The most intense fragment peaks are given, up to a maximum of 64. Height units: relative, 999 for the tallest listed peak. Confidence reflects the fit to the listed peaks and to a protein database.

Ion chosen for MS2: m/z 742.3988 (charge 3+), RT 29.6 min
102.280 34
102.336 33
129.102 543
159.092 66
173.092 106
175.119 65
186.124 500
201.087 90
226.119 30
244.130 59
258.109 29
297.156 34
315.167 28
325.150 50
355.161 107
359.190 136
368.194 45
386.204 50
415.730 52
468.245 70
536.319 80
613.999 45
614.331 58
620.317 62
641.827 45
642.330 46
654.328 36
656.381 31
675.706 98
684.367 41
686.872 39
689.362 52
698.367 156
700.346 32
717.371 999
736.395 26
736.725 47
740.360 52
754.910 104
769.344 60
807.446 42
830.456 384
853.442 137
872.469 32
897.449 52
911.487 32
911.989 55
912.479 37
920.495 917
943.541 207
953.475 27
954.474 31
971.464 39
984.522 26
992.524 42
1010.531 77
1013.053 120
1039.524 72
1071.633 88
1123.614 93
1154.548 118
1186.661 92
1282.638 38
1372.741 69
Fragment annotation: 717.371 is y6, 920.495 is y15(2+), 186.124 is internal-GK, 830.456 is y7, 943.541 is y8, 698.367 is b12(2+), 853.442 is b8, 359.190 is y6(2+), 1013.053 is y17(2+), 1154.548 is b10, 355.161 is internal-PEQ, 173.092 is a2, 754.910 is b13(2+), 675.706 is y17(3+), 1186.661 is y10, 201.087 is b2, 1071.633 is y9, 536.319 is y9(2+), 1039.524 is b9, 468.245 is internal-PEQI, 1372.741 is y11, 159.092 is Imm-W, 175.119 is y1, 620.317 is y5, 244.130 is internal-DK, 911.989 is y15-17(2+), 689.362 is b12-18(2+), 415.730 is y7(2+), 740.360 is b7, 386.204 is b4, 736.725 is p-17(3+), 642.330 is b11(2+) 13C, 368.194 is b4-18, 641.827 is b11(2+), 807.446 is y13(2+), 686.872 is y11(2+), 1282.638 is b11, 654.328 is internal-PEQIW, 297.156 is internal-EGK-18, 911.487 is y15-18(2+), 700.346 is y6-17, 258.109 is b3, 315.167 is internal-EGK, 736.395 is p-18(3+)
Peptide: AEGKPEQIWDKILPGKMER (firm)
Molecular formula: C99H161N27O29S | Bond coverage: 13 of 18

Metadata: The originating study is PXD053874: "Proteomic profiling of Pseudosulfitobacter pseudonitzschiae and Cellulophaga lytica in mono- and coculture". Species listed for the study: Cellulophaga lytica and Pseudosulfitobacter pseudonitzschiae. The sample: material: cells from agar colonies; medium: RMAR agar (1.2% agar). The enzyme used for digestion was trypsin. Instrument: Orbitrap Exploris 480 (fragmentation by HCD).